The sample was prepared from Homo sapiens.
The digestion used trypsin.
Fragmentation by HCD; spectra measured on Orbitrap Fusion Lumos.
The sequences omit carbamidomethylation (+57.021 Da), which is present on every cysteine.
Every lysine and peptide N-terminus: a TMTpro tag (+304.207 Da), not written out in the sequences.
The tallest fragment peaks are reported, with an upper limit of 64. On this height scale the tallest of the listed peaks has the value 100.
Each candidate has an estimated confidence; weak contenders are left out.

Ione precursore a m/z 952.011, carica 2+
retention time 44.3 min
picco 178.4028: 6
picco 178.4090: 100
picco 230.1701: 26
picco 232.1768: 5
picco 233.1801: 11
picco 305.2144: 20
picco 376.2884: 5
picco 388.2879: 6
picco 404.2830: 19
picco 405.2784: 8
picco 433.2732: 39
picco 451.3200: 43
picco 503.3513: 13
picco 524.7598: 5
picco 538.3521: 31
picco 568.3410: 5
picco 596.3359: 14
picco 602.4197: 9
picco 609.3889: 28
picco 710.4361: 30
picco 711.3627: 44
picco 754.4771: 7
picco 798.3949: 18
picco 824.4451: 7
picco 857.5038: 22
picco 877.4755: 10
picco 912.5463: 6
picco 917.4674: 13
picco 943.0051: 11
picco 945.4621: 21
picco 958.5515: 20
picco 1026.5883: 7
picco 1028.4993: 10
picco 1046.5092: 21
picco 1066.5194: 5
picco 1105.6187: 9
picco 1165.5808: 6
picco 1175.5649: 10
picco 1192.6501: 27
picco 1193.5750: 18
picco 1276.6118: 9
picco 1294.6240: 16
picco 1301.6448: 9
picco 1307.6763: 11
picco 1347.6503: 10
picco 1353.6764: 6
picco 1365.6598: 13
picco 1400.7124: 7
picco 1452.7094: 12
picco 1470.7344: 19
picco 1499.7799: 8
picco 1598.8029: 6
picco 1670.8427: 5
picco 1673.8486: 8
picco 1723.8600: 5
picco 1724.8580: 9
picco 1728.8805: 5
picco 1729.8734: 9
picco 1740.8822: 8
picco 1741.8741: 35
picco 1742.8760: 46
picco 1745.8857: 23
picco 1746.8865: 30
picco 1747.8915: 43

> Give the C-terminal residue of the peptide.
Lysine, i.e. K.

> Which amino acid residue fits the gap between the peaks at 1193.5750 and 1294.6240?
It works out to 101.0490, which fits threonine (T) (residue mass 101.0477).

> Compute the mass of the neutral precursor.
Mass (neutral) 1902.007 Da, computed as (m/z − 1.00728) × 2.

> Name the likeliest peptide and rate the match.
QYDSFTFTASK
Certainty: firm

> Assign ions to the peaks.
b3 = 711.3627, y1 = 451.3200, b1 = 433.2732, y2 = 538.3521, y4 = 710.4361, y3 = 609.3889, y8 = 1192.6501, y5 = 857.5038, b5 = 945.4621, b6 = 1046.5092, tag ion = 305.2144, y6 = 958.5515, y10 = 1470.7344, b7 = 1193.5750, b4 = 798.3949, b8 = 1294.6240, b2 = 596.3359, a5 = 917.4674, b9 = 1365.6598, precursor-18^2+ = 943.0051, y9 = 1307.6763, b9-18 = 1347.6503, b7-18 = 1175.5649, b6-18 = 1028.4993, y7 = 1105.6187, b8-18 = 1276.6118, a1 = 405.2784, a7 = 1165.5808, a2 = 568.3410

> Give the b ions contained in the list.
b1, b2, b3, b4, b5, b6, b7, b8 and b9.